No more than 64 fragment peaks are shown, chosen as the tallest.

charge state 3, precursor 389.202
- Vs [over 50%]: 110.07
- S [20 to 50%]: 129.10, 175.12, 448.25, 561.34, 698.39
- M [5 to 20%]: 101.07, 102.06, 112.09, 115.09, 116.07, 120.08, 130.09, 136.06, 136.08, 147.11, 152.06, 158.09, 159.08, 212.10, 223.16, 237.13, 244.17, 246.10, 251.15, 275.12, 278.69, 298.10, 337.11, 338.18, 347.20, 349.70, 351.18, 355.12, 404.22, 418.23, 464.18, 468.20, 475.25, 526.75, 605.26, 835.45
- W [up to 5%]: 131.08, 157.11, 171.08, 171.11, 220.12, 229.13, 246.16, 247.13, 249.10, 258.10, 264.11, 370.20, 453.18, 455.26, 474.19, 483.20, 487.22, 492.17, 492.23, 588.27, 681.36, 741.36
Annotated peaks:
175.12  y1
246.16  y2
347.20  y3
448.25  y4
561.34  y5
698.39  y6
349.70  y6^2
835.45  y7
418.23  y7^2
526.75  y9^2
171.11  b2
468.20  b4
605.26  b5
157.11  y1-H2O
158.09  y1-NH3
229.13  y2-NH3
681.36  y6-NH3
223.16  internal HI-CO
247.13  internal HH-CO
251.15  internal HI
275.12  internal HH
298.10  internal C(+57.02)H
355.12  internal GC(+57.02)H
110.07  immonium H
112.09  immonium R-NH3
ID: LGC(+57.02)HHITTAR (very high, 99%)
Mods: carbamidomethylation on C3
Chemical formula: C48H80N18O14S
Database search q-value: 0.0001
Order not fixed by the main ion series: none

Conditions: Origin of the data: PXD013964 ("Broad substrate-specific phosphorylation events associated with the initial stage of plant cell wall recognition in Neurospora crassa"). The sample was taken from Neurospora crassa. Sample details: strain: FGSC 2489; genotype: wild type; medium: Vogel's salts, pre-grown on 2% sucrose; treatment: glucomannodextrins; dose: 2 mM; time: 2 minute. Peptides were produced with trypsin as the protease. Data were collected on Q Exactive.